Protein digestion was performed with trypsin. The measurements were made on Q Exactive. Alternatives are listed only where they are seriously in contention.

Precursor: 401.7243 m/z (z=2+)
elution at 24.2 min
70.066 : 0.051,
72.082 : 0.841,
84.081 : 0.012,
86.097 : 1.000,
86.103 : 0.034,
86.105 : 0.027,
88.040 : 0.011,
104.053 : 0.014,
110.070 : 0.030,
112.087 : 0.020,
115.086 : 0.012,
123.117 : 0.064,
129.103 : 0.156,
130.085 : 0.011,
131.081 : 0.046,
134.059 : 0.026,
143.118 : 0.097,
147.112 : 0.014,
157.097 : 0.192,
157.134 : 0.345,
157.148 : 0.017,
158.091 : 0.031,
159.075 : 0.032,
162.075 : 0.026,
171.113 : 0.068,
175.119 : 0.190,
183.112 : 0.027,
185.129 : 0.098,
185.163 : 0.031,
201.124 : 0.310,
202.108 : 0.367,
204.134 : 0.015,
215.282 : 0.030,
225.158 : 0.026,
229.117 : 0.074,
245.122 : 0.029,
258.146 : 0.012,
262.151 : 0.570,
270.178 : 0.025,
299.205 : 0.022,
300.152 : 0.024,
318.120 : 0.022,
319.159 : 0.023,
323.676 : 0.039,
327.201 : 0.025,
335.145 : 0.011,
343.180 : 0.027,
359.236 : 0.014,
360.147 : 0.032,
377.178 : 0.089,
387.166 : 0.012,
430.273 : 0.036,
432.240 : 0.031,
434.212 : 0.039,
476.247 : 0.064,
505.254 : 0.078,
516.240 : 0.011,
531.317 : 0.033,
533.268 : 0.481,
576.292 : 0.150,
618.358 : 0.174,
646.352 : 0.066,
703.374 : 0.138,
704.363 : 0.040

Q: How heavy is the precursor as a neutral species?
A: A neutral mass of 801.434 Da follows from (m/z − 1.00728) × 2.

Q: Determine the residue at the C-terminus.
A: R (arginine).

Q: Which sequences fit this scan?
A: VGLGVDSR
How sure: very high

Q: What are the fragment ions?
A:
72.08: immonium V
86.10: immonium L/I
88.04: immonium D
112.09: immonium R-NH3
129.10: a2
143.12: int(GL-CO)
157.10: b2
158.09: y1-NH3
171.11: int(GL)
175.12: y1
245.12: y2-NH3
262.15: y2
270.18: b3
299.21: a4
323.68: y6^2
327.20: b4
343.18: y7-H2O^2
360.15: y3-NH3
377.18: y3
476.25: y4
516.24: y5-NH3
533.27: y5
646.35: y6
703.37: y7

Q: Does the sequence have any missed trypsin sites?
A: The peptide contains none.

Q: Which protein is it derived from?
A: Proteasome accessory factor PafA2 (FRAAL2870, Q0RLU0), residues 179 to 186.